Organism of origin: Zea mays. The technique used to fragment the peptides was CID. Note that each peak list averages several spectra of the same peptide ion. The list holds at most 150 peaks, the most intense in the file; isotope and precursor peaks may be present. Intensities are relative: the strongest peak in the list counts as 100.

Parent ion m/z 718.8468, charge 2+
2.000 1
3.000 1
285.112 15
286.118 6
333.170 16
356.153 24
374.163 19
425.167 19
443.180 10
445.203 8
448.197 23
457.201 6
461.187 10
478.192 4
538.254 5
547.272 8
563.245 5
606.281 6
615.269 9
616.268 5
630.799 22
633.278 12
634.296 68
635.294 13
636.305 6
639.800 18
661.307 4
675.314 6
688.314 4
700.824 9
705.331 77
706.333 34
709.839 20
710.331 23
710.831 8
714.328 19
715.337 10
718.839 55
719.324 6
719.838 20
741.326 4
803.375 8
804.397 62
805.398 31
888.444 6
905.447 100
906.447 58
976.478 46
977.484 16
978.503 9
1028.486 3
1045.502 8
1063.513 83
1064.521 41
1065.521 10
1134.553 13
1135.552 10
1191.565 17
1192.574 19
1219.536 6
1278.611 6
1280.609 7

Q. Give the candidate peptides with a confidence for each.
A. ASSGASATVASVDDAK
Confidence in the match: 99%
Competing matches: none in contention

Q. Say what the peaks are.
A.
| m/z | ion |
|---|---|
| 285.112 | b4-H2O |
| 286.118 | b4-H2O 13C |
| 333.170 | y3 |
| 356.153 | b5-H2O |
| 374.163 | b5 |
| 443.180 | b6-H2O |
| 448.197 | y4 |
| 461.187 | b6 |
| 547.272 | y5 |
| 615.269 | b8-H2O |
| 616.268 | b8-H2O 13C |
| 630.799 | y14-H2O++ |
| 633.278 | b8 |
| 634.296 | y6 |
| 635.294 | y6 13C |
| 636.305 | y6 13C2 |
| 639.800 | y14++ |
| 688.314 | y7-NH3 |
| 705.331 | y7 |
| 706.333 | y7 13C |
| 709.839 | precursor-H2O++ |
| 710.331 | precursor-NH3++ |
| 710.831 | precursor-NH3++ 13C |
| 714.328 | b9-H2O |
| 715.337 | b9-H2O 13C |
| 718.839 | precursor++ |
| 803.375 | b10 |
| 804.397 | y8 |
| 805.398 | y8 13C |
| 905.447 | y9 |
| 906.447 | y9 13C |
| 976.478 | y10 |
| 977.484 | y10 13C |
| 978.503 | y10 13C2 |
| 1045.502 | y11-H2O |
| 1063.513 | y11 |
| 1064.521 | y11 13C |
| 1065.521 | y11 13C2 |
| 1134.553 | y12 |
| 1135.552 | y12 13C |
| 1191.565 | y13 |
| 1192.574 | y13 13C |
| 1219.536 | b14 |
| 1278.611 | y14 |

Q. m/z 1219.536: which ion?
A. At m/z 1219.536: b14, corresponding to the first 14 residues (ASSGASATVASVDD), charge 1+.

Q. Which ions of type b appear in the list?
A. b5, b6, b8, b10 and b14.

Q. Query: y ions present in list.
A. y3, y4, y5, y6, y7, y8, y9, y10, y11, y12, y13 and y14.